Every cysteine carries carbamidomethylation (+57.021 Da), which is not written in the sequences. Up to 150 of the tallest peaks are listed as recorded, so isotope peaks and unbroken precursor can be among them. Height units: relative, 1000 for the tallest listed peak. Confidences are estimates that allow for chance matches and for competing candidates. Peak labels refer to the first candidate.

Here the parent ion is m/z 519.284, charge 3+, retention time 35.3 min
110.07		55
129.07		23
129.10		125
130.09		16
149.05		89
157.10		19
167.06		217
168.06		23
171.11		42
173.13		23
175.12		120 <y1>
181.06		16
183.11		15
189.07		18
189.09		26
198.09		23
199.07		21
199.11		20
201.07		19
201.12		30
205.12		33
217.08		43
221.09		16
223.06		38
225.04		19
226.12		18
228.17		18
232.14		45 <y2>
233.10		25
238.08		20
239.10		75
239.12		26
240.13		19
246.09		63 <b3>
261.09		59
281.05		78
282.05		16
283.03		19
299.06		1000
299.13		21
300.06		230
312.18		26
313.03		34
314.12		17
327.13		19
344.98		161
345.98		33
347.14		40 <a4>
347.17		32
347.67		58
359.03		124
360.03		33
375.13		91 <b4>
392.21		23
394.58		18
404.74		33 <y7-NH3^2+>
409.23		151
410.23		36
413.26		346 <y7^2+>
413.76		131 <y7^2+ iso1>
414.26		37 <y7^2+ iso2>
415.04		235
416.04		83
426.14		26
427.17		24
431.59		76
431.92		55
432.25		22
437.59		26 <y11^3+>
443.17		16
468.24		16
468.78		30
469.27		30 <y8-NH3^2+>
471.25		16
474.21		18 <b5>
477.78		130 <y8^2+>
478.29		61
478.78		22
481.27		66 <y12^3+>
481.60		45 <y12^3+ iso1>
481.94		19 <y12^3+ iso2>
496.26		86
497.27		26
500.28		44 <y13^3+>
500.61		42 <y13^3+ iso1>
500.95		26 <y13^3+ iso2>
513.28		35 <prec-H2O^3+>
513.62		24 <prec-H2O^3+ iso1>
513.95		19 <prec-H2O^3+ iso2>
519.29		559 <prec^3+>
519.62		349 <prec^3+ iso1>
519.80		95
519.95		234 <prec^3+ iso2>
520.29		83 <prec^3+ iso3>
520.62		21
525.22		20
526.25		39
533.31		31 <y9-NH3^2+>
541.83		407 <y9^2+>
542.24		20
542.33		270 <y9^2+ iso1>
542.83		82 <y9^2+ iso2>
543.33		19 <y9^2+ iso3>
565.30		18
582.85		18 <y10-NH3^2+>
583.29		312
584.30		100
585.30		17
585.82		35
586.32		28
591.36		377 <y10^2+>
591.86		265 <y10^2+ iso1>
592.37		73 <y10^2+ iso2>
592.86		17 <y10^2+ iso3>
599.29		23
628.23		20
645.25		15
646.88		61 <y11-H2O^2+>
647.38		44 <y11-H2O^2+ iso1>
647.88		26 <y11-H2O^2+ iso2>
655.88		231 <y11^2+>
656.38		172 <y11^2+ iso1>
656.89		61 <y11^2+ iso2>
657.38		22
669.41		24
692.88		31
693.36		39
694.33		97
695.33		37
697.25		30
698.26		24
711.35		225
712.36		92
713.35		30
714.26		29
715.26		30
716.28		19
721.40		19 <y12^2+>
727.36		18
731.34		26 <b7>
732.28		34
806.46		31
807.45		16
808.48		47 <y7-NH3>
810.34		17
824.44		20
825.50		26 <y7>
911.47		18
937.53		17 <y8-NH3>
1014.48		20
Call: GGMEVKEPQVRLGR [0.99]
Modified residues: none
Theoretical neutral mass: 1554.8300 Da
Matched intensity: 46%
Bonds covered: 9 of 13
Neutral mass: 1554.830 Da
Residues whose order the peaks leave open: P8-L12

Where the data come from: The sample was taken from Homo sapiens. The protease here was trypsin. Fragmentation = HCD.